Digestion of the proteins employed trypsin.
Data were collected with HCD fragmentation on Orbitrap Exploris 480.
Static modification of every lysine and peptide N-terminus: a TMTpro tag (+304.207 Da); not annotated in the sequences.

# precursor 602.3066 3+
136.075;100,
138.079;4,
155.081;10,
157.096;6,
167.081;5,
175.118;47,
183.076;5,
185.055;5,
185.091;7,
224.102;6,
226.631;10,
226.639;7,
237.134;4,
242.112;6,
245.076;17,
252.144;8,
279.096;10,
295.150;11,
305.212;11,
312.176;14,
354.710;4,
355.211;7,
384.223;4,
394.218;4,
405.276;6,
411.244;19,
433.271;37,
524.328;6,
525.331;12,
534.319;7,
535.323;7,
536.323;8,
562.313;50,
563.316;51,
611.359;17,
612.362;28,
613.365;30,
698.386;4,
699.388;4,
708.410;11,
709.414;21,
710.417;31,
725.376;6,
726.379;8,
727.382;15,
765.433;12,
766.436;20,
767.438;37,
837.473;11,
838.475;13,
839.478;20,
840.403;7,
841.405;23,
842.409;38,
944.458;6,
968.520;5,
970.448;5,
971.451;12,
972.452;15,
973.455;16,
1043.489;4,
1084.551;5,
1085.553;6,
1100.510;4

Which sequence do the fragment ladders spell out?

The 3+ precursor at m/z 602.3066 corresponds to a neutral mass of 1803.898 Da.

y series read C-terminus first; origin at water plus a proton (19.018):
y1 175.118: +156.100 = R
y2 312.176: +137.058 = H
y3 411.244: +99.068 = V
y4 524.328: +113.084 = L/I
y5 611.359: +87.031 = S
y6 708.410: +97.051 = P
y7 765.433: +57.023 = G
The last y ion falls 1039.47 short of MH+, which corresponds to an open gap

b series, read from the N-terminus, starting from a proton (1.007):
b1 433.271: +432.264 = Q with the terminal +304.21
b2 562.313: +129.042 = E
b3 725.376: +163.063 = Y
b4 840.403: +115.027 = D

Given the precursor mass, the b ion at 840.403 and the y ion at 765.433 break bonds that are 200.08 apart: a gap consistent with A + E, or C + P

These singly charged ions give only part of the sequence: QEYD(200.08 Da)GPSLVHR. I and L are not distinguished.

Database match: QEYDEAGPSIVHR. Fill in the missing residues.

200.08 = EA (calculated 200.080)
The peptide's calculated mass is 1803.908 Da.

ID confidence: almost certain
Peak assignments: y1 = 175.12; y2 = 312.18; y3 = 411.24; y4 = 524.33; y5 = 611.36; y6 = 708.41; y6^2 = 354.71; y7 = 765.43; b1 = 433.27; b2 = 562.31; b3 = 725.38; b4 = 840.40; y2-NH3 = 295.15; y3-NH3 = 394.22; a1 = 405.28; a2 = 534.32; internal GPS-H2O = 224.10; internal GPS = 242.11; imm. Y = 136.08; tag ion = 305.21